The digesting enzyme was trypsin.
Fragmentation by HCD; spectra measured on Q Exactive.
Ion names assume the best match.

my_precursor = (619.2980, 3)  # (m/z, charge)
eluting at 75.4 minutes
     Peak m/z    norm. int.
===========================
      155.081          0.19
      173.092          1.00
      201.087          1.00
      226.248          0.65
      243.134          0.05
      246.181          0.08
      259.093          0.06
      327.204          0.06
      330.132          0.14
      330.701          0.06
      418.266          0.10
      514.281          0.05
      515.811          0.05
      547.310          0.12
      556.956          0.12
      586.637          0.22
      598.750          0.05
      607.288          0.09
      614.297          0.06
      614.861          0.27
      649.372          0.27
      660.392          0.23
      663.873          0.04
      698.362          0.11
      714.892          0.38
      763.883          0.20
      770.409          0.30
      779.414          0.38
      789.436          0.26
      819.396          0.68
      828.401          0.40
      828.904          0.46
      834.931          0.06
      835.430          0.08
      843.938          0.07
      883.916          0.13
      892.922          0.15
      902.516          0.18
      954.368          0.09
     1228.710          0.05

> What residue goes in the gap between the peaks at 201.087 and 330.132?
The residue mass of glutamate (E) is 129.043, which matches the gap of 129.045.

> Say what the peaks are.
  246.181 y(2)
  418.266 y(4)
  547.310 y(5)
  660.392 y(6)
  330.701 y(6)²⁺
  789.436 y(7)
  902.516 y(8)
  515.811 y(9)²⁺
  1228.710 y(11)
  614.861 y(11)²⁺
  698.362 y(12)²⁺
  763.883 y(13)²⁺
  828.401 y(14)²⁺
  892.922 y(15)²⁺
  201.087 b(2)
  330.132 b(3)
  954.368 b(8)
  598.750 b(10)²⁺
  649.372 y(12)-H3PO4²⁺
  714.892 y(13)-H3PO4²⁺
  779.414 y(14)-H3PO4²⁺
  819.396 y(14)-H2O²⁺
  843.938 y(15)-H3PO4²⁺
  883.916 y(15)-H2O²⁺
  173.092 a(2)
  586.637 prec-H3PO4³⁺
  243.134 int IE
  259.093 int EE
  327.204 int PTK
  828.904 y(14)²⁺ iso1

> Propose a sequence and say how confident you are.
1) AEEMS[+79.9663]PTKIEIETAVK [99%]

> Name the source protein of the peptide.
Tubulin-folding cofactor D (TFCD, Q8L5R3), residues 5 to 20; it is shared, with other genes numbering 2.